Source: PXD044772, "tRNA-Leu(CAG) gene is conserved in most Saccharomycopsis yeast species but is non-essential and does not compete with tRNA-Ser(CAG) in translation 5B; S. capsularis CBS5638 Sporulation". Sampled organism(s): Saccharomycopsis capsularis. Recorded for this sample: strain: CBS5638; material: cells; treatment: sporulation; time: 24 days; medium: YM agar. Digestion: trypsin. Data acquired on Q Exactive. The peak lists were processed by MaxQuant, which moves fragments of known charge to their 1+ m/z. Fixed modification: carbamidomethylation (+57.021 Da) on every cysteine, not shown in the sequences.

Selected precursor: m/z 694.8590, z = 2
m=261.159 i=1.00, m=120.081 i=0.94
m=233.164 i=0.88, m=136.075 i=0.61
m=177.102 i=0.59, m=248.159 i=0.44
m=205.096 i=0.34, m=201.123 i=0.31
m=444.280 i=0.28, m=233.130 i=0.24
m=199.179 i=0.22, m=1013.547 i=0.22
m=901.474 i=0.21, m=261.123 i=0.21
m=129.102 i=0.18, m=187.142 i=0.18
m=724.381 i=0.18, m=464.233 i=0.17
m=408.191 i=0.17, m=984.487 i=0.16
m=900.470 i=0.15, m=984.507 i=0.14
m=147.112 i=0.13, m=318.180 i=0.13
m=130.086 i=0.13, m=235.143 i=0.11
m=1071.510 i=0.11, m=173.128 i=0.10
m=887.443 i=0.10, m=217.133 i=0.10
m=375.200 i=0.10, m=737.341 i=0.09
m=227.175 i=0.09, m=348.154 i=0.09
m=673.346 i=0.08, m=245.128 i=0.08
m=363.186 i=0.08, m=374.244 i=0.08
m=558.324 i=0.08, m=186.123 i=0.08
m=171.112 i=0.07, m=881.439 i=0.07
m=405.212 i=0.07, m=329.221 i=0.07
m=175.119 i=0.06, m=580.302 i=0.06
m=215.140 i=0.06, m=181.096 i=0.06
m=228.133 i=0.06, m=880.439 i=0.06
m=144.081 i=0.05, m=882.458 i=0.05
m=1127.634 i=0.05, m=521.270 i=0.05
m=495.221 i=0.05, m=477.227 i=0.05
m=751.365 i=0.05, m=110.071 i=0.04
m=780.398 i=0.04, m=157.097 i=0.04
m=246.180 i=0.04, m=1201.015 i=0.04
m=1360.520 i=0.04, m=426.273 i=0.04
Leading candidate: GFISPYFITN(deam)TK
ID confidence: 99%
Elemental formula: C67H97N13O19; Error: +0.8 ppm; Explained intensity: 42%; Protein match: Chaperone ATPase (DASC09_038760, A0AAV5QPB2); Location: 219-230; Observed mass: 1387.703 Da; Stretches of unproven order: G1-F2, F7-I8
Marked peaks: imm. F 120.081; y1-H2O+ 129.102; y1-NH3+ 130.086; imm. Y 136.075; y1+ 147.112; a2+ 177.102; b2+ 205.096; y2+ 248.159; b3+ 318.180; int(SPY) 348.154; y3+ 363.186; b4+ 405.212; int(PYF) 408.191; y4+ 464.233; int(SPYF) 495.221; int(PYFI) 521.270; y6+ 724.381; y7+ 887.443; y8+ 984.507